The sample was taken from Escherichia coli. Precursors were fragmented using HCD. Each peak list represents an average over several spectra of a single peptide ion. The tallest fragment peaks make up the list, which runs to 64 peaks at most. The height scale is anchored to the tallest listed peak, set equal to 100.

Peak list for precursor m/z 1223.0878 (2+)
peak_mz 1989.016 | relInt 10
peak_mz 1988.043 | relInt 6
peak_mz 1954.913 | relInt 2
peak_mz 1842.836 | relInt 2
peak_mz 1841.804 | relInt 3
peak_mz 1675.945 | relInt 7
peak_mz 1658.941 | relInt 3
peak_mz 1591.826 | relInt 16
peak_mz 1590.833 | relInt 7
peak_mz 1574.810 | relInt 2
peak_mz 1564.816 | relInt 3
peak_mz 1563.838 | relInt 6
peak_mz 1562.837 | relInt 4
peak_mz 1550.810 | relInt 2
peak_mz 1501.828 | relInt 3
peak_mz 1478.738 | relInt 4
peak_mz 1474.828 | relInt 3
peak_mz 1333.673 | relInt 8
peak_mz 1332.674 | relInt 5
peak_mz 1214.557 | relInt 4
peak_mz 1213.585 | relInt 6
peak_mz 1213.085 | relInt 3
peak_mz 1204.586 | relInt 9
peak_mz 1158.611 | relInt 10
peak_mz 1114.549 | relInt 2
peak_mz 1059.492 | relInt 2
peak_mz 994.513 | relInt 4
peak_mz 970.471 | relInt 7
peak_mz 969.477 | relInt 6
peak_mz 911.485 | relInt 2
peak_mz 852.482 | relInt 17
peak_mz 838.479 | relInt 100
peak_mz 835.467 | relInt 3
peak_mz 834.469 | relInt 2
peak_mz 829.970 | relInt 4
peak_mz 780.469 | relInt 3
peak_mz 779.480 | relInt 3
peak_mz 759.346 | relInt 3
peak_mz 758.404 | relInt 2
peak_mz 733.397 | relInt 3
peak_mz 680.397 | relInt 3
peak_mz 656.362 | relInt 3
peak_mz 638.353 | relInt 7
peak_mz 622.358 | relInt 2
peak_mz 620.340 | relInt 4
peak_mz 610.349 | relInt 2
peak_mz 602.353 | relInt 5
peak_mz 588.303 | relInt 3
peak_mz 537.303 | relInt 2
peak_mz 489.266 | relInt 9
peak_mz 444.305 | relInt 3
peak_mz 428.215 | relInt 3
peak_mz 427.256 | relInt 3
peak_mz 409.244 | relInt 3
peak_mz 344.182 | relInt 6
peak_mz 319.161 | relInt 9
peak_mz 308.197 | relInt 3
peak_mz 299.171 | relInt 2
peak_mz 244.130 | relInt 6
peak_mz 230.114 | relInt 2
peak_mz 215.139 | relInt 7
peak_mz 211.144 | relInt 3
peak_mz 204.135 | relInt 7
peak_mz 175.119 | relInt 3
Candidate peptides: {"GVVACSAGNHAQGVSLSCAMLGIDGK": "90%"}
Formula: C100H169N31O34S3; Calculated mass: 2444.1610 Da; Matched intensity: 13%; Bond coverage: 7 of 25; From protein: L-threonine dehydratase catabolic TdcB (tdcB, P0AGF6); Residues the ladder does not order: G1-N9, H10-A11, Q12-A19, G22-I23, G25-K26
Annotation: {"204.135": "y2", "319.161": "y3", "489.266": "y5", "602.353": "y6", "733.397": "y7", "1478.738": "y15", "759.346": "b9", "1332.674": "y14-H2O", "1333.673": "y14-H2O 13C"}